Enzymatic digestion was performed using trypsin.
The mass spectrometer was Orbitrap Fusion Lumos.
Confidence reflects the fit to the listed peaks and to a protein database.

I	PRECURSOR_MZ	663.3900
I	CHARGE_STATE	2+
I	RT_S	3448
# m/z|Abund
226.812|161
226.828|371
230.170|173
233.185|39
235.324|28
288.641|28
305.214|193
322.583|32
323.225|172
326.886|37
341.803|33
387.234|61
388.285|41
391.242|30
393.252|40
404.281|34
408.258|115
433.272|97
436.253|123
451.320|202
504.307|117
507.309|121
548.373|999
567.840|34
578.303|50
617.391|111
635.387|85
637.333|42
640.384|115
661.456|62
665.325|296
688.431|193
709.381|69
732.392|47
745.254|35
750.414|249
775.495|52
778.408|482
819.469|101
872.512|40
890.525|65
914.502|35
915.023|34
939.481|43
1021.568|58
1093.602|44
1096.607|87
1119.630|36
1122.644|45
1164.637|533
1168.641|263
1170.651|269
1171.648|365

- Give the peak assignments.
  451.320 (y1); 548.373 (y2); 661.456 (y3); 775.495 (y5); 890.525 (y6); 436.253 (b1); 665.325 (b4); 778.408 (b5); 872.512 (y6-H2O); 408.258 (a1); 637.333 (a4); 750.414 (a5); 305.214 (intact tag)

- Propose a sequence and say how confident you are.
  {"(+304.21)-MS(+27.99)GGLPK(+304.21)": "90%"}

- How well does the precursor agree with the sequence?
  The calculated m/z comes out at 663.3908, for an error of -1.2 ppm.

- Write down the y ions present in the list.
  y1, y2, y3, y5 and y6.

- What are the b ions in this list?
  b1, b4 and b5.

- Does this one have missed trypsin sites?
  The peptide contains none.